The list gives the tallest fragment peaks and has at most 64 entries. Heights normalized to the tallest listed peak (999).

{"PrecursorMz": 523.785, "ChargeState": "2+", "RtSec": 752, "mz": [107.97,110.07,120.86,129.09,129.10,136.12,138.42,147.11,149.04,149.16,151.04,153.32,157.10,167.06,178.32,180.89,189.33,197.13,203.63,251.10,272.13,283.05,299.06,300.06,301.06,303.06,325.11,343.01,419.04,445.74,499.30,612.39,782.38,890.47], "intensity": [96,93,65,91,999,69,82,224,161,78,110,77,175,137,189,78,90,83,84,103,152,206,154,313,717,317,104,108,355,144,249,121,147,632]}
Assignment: GVDYIHSKK (confidence 99%)
Modifications: none
Monoisotopic mass: 1045.5556 Da
Matched intensity: 39%
Protein match: Interferon-induced, double-stranded RNA-activated protein kinase (EIF2AK2, P19525)
Residues: 401-409
Species: Homo sapiens
Order not fixed by the main ion series: G1-V2, Y4-I5, H6-K8
Annotation:
m/z 147.11: y1
m/z 499.30: y4
m/z 890.47: y7
m/z 445.74: y7(2+)
m/z 157.10: b2
m/z 272.13: b3
m/z 129.10: a2
m/z 110.07: immonium H

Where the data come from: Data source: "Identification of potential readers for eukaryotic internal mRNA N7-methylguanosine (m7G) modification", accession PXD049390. The material is from Homo sapiens. Recorded for this sample: strain: HepG2; material: cell lysate; extract: biotinylated RNA probe streptavidin pull-down; fraction: gel band 05. Digestion enzyme: trypsin. Measurements were performed with Orbitrap Fusion Lumos as the instrument.